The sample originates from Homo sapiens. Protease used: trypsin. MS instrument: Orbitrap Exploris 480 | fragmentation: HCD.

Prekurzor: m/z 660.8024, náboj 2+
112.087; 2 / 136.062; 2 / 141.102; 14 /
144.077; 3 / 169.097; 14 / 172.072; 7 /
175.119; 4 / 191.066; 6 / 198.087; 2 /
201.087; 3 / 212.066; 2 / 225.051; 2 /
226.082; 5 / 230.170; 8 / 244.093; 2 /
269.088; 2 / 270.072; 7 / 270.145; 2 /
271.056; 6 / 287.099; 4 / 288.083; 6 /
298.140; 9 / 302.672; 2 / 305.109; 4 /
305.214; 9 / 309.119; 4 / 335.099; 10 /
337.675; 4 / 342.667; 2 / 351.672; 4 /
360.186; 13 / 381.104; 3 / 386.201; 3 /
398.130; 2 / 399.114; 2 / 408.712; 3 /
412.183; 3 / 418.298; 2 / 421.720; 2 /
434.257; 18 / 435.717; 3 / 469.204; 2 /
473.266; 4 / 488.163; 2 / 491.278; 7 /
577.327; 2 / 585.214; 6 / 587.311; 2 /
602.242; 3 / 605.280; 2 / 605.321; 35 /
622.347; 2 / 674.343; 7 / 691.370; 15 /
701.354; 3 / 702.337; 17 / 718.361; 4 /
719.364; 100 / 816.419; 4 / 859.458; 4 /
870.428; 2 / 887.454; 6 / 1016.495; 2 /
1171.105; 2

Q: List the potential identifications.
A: [TMTpro]-EGNNPAENGD - 0.99

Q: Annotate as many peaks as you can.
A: {"y2": 191.066, "y3": 305.109, "y6": 602.242, "b1": 434.257, "b2": 491.278, "b3": 605.321, "b4": 719.364, "b5": 816.419, "b6": 887.454, "b7": 1016.495, "y3-H2O": 287.099, "y3-NH3": 288.083, "y5-NH3": 488.163, "y6-NH3": 585.214, "b2-H2O": 473.266, "b3-H2O": 587.311, "b4-H2O": 701.354, "b4-NH3": 702.337, "b6-NH3": 870.428, "a3": 577.327, "a4": 691.370, "a6": 859.458, "int PA-CO": 141.102, "int GN-CO": 144.077, "int PA": 169.097, "int GN": 172.072, "int AE": 201.087, "int EN-H2O": 226.082, "int EN": 244.093, "int PAE": 298.140, "int NPAE": 412.183, "int PAENG": 469.204, "cleaved tag": 305.214}

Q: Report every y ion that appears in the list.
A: y2, y3 and y6.